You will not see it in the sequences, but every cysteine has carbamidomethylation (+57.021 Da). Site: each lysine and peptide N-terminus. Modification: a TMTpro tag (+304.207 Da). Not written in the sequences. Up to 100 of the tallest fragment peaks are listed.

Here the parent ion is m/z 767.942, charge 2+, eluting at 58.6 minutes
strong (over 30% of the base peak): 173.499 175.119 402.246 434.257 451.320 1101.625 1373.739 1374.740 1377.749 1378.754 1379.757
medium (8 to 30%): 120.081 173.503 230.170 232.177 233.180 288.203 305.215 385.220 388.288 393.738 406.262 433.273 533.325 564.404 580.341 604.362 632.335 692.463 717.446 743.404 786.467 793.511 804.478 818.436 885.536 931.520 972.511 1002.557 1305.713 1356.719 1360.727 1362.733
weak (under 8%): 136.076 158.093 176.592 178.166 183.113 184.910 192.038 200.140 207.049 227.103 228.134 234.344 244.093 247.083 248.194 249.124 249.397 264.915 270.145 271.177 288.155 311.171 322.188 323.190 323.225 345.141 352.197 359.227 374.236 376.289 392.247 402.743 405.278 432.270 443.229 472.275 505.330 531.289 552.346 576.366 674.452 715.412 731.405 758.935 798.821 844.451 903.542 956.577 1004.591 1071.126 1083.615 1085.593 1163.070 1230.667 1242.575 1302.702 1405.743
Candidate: EVAISVTENIR 99%
PTMs: only the fixed ones; Bonds covered: 10 of 10; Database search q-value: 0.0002; From protein: Brain and acute leukemia cytoplasmic protein (Baalc, Q920K5); Taxon: Rattus norvegicus; Residues whose order the peaks leave open: none
Annotation:
158.09 y1-17
175.12 y1
270.15 int. SVT-18
271.18 y2-17
288.16 int. SVT
288.20 y2
305.22 cleaved tag
345.14 int. TEN
385.22 y3-17
402.25 y3
406.26 a1
434.26 b1
505.33 a2
531.29 y4
533.33 b2
576.37 a3
604.36 b3
632.34 y5
717.45 b4
731.41 y6
758.94 parent-18^2+
786.47 b5-18
804.48 b5
818.44 y7
885.54 b6-18
903.54 b6
931.52 y8
1002.56 y9
1004.59 b7
1083.62 y10-18
1101.63 y10

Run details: This sample is of Rattus norvegicus origin. Experimental condition: material: whole brain. Proteins were digested with trypsin. Measured on Orbitrap Fusion (HCD).